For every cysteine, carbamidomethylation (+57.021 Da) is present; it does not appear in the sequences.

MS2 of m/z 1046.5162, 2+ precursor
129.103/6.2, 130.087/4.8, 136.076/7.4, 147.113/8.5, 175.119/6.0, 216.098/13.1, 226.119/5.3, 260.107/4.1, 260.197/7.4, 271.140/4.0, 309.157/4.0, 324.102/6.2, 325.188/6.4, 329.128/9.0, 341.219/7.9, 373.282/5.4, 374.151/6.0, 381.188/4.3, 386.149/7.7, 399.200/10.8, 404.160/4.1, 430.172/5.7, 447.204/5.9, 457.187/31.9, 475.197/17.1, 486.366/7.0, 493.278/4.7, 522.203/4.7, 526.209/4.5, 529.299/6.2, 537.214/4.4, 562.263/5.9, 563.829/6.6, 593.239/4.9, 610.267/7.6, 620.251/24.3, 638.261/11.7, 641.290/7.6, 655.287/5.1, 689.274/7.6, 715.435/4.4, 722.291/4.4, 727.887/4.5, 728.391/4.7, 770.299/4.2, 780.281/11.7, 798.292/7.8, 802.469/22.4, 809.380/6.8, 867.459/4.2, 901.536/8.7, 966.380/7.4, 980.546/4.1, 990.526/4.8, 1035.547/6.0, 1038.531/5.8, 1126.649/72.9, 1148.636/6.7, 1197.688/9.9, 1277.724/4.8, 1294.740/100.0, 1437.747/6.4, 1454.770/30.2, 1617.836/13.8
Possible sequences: {"TGGMGAYCPAPQVSNDLLLK": "99%"}
Mods: only the fixed ones
Molecular formula: C90H146N24O29S2
Error: +2.4 ppm
Intensity explained: 80%
From protein: Trifunctional purine biosynthetic protein adenosine-3 (GART, P22102)
Taxon: Homo sapiens
Measured neutral mass: 2091.018 Da
Stretches of unproven order: T1-G3, M4-G5, P11-Q12, N15-D16
Fragment matches:
y12 1294.74
y10 1126.65
b6-H2O 457.19
y13 1454.77
b7-H2O 620.25
y7 802.47
b6 475.20
y14 1617.84
b3 216.10
b8-H2O 780.28
b7 638.26
y11 1197.69
b4-H2O 329.13
y8 901.54
y1 147.11
b8 798.29
b5-H2O 386.15
a7 610.27
internal-PQVSND 641.29
y2 260.20
b10 966.38
imm(Y) 136.08
y4 486.37
y10++ 563.83
y13-NH3 1437.75
internal-PQV 325.19
internal-YC 324.10
y1-H2O 129.10
a6 447.20
y3 373.28
internal-PQ 226.12
y12-NH3 1277.72
y1-NH3 130.09
internal-PAPQV 493.28
y13++ isotope 728.39
y13++ 727.89
y6 715.44
a8 770.30
b5 404.16
internal-MGA 260.11

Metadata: Taxon: Homo sapiens. The sample: material: bladder tissue; method: LC-MS/MS, Q Exactive HF. Tandem mass spectra were obtained by HCD.